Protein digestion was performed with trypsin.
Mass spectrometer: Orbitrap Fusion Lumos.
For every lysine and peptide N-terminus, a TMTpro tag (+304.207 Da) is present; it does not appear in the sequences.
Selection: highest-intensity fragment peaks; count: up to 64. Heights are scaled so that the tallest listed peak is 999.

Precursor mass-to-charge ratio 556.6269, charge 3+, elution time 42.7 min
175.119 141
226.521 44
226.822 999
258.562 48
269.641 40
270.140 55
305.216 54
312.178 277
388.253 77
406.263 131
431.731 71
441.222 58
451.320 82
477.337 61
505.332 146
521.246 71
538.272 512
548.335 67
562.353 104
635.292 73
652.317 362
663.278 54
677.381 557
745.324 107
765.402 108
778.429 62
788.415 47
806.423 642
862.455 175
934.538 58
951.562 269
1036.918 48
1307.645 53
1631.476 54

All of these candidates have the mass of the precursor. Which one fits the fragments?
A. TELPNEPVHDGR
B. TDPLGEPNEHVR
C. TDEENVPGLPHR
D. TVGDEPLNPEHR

Answer D: TVGDEPLNPEHR.

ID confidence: 0.99
Identified fragments:
175.119 → y1
269.641 → y4++
305.216 → intact tag
312.178 → y2
406.263 → b1
431.731 → y7++
441.222 → y3
477.337 → a2
505.332 → b2
521.246 → y4-NH3
538.272 → y4
562.353 → b3
635.292 → y5-NH3
652.317 → y5
677.381 → b4
765.402 → y6
778.429 → a5
788.415 → b5-H2O
806.423 → b5
862.455 → y7